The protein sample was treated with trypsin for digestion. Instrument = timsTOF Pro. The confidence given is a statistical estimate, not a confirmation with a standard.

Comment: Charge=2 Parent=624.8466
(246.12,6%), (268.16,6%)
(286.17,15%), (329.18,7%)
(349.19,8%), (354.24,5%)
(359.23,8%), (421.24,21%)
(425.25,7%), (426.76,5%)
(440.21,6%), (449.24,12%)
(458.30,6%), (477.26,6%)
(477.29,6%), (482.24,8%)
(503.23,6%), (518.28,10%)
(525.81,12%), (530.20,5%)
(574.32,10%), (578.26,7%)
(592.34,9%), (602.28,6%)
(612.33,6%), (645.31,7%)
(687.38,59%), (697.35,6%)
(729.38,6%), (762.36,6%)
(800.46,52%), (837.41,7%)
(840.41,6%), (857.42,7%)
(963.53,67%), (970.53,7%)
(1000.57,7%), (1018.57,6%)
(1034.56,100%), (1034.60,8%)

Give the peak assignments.
| m/z | ion |
|---|---|
| 1034.56 | y9+ |
| 963.53 | y8+ |
| 687.38 | y6+ |
| 800.46 | y7+ |
| 421.24 | a4+ |
| 286.17 | b3+ |
| 449.24 | b4+ |
| 574.32 | y10++ |
| 268.16 | b3-H2O+ |
| 458.30 | y4+ |

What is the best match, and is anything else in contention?
1. TLAYLDNVLAR | 99%

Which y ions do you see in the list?
y4, y6, y7, y8, y9 and y10.

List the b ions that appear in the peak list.
b3 and b4.